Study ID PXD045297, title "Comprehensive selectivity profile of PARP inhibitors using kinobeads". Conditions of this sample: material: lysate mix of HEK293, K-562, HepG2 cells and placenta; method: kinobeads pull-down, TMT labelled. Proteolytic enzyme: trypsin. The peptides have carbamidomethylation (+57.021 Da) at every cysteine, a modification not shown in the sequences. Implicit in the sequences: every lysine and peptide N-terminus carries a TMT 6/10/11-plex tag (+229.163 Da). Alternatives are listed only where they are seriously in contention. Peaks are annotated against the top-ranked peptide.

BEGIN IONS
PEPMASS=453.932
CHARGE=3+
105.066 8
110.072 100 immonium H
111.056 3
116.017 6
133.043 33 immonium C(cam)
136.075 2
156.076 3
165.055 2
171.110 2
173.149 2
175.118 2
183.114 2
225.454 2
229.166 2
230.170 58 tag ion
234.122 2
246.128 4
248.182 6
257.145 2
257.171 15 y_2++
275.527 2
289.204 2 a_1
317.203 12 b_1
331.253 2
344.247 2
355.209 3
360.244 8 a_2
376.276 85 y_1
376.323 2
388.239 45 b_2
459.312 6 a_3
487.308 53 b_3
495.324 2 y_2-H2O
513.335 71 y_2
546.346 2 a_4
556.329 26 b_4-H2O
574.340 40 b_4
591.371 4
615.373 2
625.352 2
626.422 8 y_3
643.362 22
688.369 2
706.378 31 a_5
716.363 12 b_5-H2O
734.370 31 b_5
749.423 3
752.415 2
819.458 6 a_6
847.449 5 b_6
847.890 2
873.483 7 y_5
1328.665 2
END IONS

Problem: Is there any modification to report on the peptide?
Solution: No, there is none to report.

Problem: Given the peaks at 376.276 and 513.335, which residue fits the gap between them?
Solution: The residue matching the gap of 137.059 is histidine (H), residue mass 137.059.

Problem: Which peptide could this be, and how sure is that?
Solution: SAVSCIHK [very strong, 99%]

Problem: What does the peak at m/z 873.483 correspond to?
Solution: The signal at m/z 873.483 is annotated y_5: the last 5 residues (SCIHK), charge 1+.

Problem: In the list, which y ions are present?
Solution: y1, y2, y3 and y5.

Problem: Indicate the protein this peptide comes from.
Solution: Serine/threonine-protein kinase Nek9 (NEK9, Q8TD19), residues 162 to 169.

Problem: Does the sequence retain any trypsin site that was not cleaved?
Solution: Zero missed sites.